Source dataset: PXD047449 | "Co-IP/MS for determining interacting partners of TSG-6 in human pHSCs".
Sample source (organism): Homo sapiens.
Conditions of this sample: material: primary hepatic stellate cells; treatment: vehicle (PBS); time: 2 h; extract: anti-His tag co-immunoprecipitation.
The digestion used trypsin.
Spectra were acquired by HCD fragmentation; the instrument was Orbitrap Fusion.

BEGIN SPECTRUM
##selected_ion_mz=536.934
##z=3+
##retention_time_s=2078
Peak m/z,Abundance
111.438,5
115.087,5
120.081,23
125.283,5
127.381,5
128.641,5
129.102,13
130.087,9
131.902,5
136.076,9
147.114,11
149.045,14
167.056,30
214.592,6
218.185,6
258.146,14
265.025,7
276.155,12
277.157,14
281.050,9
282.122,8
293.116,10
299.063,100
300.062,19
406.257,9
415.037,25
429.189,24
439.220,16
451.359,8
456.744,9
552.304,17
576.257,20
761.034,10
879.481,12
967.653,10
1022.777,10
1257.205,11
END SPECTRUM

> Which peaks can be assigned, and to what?
147.114 -> y1 +K, 276.155 -> y2 +E, 439.220 -> y3 +Y, 552.304 -> y4 +I, 282.122 -> b3 +GSH, 429.189 -> b4 +F, 576.257 -> b5 +F, 129.102 -> y1-H2O, 130.087 -> y1-NH3, 258.146 -> y2-H2O, 120.081 -> imm F, 136.076 -> imm Y

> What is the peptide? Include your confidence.
* GSHFFPGNNVIYEK, confident

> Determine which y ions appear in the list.
y1, y2, y3 and y4.

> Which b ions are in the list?
b3, b4 and b5.